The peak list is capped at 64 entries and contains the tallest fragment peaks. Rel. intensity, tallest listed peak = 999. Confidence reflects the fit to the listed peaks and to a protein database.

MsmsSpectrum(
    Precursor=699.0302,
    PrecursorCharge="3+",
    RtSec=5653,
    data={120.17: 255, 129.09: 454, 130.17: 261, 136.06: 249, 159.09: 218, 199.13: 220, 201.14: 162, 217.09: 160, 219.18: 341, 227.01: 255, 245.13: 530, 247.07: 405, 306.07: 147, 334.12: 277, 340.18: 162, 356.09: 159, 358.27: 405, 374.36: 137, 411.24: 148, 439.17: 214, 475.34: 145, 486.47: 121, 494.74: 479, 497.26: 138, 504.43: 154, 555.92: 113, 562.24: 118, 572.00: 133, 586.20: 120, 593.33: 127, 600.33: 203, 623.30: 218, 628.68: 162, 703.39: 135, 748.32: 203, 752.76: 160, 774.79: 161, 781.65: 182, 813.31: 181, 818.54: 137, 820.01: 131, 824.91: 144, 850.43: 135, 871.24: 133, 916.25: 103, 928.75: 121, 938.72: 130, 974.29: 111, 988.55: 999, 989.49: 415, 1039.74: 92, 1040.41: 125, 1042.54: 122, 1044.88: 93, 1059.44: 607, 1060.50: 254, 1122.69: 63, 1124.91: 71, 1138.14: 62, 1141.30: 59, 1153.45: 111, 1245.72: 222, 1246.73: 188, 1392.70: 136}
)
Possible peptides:
1. EDLVFVFWAPEEASLKSK (99%)
Modified residues: none
Chemical formula: C99H147N21O29
Calculated monoisotopic mass: 2094.0674 Da
Share of listed intensity explained: 52%
Bonds covered: 8 of 17
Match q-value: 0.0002
Neutral mass: 2094.069 Da
Fragment annotation: 475.34: y4 | 988.55: y9 | 494.74: y9 2+ | 1059.44: y10 | 1245.72: y11 | 623.30: y11 2+ | 1392.70: y12 | 820.01: y14 2+ | 245.13: b2 | 358.27: b3 | 703.39: b6 | 850.43: b7 | 129.09: y1-H2O | 1042.54: y10-NH3 | 227.01: b2-H2O | 340.18: b3-H2O | 439.17: b4-H2O | 217.09: a2 | 120.17: F immonium | 159.09: W immonium | 989.49: y9 isotope | 1060.50: y10 isotope | 1246.73: y11 isotope

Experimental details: Organism of origin: Xenopus laevis. Conditions of this sample: material: egg extract; extract: biotinylated H3.3 N-terminal tail peptide pull-down, streptavidin beads. For digestion, trypsin was used. Mass spectrometer: Orbitrap Fusion. Fragmentation method: HCD. The fragment scans are low resolution (about ±0.5 m/z).